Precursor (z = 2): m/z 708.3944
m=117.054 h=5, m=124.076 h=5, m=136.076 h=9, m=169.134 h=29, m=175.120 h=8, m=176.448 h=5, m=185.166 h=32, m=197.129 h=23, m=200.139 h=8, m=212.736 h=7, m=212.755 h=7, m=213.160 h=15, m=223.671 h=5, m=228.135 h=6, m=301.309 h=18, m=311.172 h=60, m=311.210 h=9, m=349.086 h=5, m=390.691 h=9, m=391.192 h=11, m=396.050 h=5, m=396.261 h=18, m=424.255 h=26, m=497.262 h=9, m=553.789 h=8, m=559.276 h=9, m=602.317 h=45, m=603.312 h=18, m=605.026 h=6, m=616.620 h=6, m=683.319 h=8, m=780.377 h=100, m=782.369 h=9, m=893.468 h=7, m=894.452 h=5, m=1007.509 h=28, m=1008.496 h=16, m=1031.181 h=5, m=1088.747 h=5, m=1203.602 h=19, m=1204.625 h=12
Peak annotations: 175.120 [y1 +R] | 497.262 [y4 +HGQ] | 683.319 [y6 +GE] | 780.377 [y7 +P] | 390.691 [y7(2+)] | 893.468 [y8 +L] | 1007.509 [y9 +N] | 553.789 [y10(2+) +V] | 602.317 [y11(2+) +P] | 213.160 [b2 +VI] | 185.166 [a2] | 169.134 [int. PV-28] | 197.129 [int. PV] | 200.139 [int. NL-28] | 228.135 [int. NL] | 311.172 [int. PVN] | 424.255 [int. IPVN]
ID: VIPVNLPGEHGQR
Est. probability: 99%
Also possible: none
Molecular formula: C62H102N20O18
Theoretical neutral mass: 1414.7681 Da
Intensity explained: 66%
Protein: Fibronectin (FN1, P02751)
Location: 941-953
Organism: Homo sapiens
Measured neutral mass: 1414.774 Da
Peptide ends: one end was not made by the enzyme
Residues whose order the peaks leave open: V1-I2, G8-E9, H10-Q12

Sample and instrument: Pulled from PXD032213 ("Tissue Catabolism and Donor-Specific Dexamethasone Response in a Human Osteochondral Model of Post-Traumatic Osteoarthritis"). The sample was sourced from Homo sapiens. Experimental condition: material: articular cartilage; clinical group: normal (Collins grade 0-1); treatment: no treatment; time: 21 days culture; medium: low-glucose phenol red-free DMEM. Proteins were proteolysed with trypsin. The instrument in this experiment was Q Exactive HF-X; ions were fragmented by HCD.